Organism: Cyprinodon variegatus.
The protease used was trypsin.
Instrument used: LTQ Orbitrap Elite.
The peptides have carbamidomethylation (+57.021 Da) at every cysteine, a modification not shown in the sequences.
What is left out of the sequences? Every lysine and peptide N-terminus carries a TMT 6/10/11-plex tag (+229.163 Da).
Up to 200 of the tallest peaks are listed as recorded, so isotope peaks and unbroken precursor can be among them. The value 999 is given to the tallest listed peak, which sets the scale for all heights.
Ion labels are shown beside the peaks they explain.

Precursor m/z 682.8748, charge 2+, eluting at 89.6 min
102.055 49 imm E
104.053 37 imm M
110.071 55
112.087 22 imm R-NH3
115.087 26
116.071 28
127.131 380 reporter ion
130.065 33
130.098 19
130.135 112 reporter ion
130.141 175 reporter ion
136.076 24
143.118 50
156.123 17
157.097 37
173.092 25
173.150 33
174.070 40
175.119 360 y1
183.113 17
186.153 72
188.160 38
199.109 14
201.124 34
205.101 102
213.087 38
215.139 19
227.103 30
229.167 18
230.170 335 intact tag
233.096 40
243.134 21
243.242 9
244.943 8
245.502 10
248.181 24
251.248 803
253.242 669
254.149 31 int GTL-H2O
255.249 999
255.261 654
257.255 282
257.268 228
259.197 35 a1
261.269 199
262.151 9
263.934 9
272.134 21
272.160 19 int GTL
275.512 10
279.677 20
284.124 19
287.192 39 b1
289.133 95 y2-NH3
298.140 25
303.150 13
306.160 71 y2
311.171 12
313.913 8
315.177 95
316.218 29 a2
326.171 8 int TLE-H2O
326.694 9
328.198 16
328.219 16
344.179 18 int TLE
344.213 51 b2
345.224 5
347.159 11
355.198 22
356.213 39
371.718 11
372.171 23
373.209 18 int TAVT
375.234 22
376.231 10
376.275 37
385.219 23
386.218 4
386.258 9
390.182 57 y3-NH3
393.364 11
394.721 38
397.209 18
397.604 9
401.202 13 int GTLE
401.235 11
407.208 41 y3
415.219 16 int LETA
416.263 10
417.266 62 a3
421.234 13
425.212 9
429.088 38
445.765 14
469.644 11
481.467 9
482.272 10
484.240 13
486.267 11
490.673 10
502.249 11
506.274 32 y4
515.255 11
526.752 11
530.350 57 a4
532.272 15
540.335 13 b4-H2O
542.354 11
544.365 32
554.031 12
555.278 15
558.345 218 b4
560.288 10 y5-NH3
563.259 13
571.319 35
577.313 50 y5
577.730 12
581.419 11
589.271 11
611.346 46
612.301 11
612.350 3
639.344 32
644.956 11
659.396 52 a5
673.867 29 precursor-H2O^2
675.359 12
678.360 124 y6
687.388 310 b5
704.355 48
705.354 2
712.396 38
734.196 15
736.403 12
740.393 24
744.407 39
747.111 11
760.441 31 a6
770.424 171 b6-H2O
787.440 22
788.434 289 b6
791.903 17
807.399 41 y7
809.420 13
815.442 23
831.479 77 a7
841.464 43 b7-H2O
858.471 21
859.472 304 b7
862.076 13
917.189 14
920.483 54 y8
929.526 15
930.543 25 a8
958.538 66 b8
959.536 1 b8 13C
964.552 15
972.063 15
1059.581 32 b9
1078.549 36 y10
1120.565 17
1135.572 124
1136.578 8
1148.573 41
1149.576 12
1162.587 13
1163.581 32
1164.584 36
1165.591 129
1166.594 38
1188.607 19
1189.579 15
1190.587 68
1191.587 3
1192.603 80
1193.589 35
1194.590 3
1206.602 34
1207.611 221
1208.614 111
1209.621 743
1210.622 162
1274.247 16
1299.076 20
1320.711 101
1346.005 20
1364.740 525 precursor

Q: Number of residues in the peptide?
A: 11 residues long.

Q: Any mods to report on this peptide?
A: No, there is none to report.

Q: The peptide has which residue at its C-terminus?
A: Residue: arginine (R).

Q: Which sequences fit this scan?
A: GGTLETAVTMR
Estimated confidence: 99%